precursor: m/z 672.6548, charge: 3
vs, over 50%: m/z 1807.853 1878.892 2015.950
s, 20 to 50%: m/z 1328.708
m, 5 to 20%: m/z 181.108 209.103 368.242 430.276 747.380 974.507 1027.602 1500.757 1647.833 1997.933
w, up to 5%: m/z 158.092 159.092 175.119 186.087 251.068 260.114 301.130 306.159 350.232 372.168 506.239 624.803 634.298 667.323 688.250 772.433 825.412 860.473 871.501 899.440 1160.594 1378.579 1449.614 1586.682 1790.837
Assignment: HAC(cam)FGDWDRVVQDLAAR (99%)
PTMs: carbamidomethylation on C3; Chemical formula: C87H130N28O26S; Calculated monoisotopic mass: 2014.9432 Da; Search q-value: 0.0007; Protein's organism: Homo sapiens; Neutral mass: 2014.943 Da; Cleavage: one end was not made by the enzyme
Assigned peaks: 158.092: y1-NH3; 159.092: W immonium; 175.119: y1; 181.108: a2; 209.103: b2; 430.276: y4; 688.250: b6; 772.433: y7; 871.501: y8; 1027.602: y9; 1328.708: y11; 1500.757: y13; 1586.682: b13; 1647.833: y14; 1790.837: y15-NH3; 1807.853: y15; 1878.892: y16; 2015.950: parent

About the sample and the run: The material is from Homo sapiens. Experimental condition: material: kidney glomeruli (laser-microdissected, FFPE biopsy); clinical group: membranous nephropathy. Digestion was done with trypsin. Mass spectrometer: Q Exactive.